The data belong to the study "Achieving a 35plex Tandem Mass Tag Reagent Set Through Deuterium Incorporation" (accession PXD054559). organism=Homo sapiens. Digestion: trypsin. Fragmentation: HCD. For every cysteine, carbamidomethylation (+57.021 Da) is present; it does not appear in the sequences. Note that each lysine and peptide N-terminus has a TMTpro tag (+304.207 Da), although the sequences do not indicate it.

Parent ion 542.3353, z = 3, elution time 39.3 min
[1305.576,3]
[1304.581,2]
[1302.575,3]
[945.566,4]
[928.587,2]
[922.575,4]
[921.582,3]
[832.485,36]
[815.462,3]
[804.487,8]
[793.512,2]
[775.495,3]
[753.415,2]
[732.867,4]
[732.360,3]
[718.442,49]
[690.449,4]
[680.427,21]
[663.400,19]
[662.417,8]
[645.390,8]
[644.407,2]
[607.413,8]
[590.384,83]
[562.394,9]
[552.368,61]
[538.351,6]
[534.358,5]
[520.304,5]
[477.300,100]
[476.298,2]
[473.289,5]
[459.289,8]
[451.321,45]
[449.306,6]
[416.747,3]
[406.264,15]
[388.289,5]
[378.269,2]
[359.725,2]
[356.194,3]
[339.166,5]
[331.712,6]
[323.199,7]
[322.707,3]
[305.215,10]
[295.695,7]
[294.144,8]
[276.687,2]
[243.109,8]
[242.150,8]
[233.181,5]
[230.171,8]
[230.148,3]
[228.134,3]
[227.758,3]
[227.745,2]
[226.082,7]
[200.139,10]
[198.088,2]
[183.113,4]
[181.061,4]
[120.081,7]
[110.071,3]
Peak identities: 451.321 = y1, 552.368 = y2, 276.687 = y2 2+, 680.427 = y3, 793.512 = y4, 406.264 = b1, 477.300 = b2, 590.384 = b3, 718.442 = b4, 832.485 = b5, 945.566 = b6, 534.358 = y2-H2O, 662.417 = y3-H2O, 663.400 = y3-NH3, 331.712 = y3-H2O 2+, 775.495 = y4-H2O, 459.289 = b2-H2O, 815.462 = b5-NH3, 378.269 = a1, 449.306 = a2, 562.394 = a3, 690.449 = a4, 804.487 = a5, 200.139 = internal-NL-CO, 228.134 = internal-NL, 242.150 = internal-LQ, 243.109 = internal-QN, 356.194 = internal-LQN, 305.215 = intact tag
Possible sequences:
  TALQNLQTK, probability 99%
Modifications: only the fixed ones | Chemical formula: C59[13C]14H127N15[15N]4O21 | Monoisotopic mass: 1623.9805 Da | Precursor mass error: +2.2 ppm | Explained intensity: 78% | Species: Homo sapiens | Measured neutral mass: 1623.984 Da | Residues the ladder does not order: none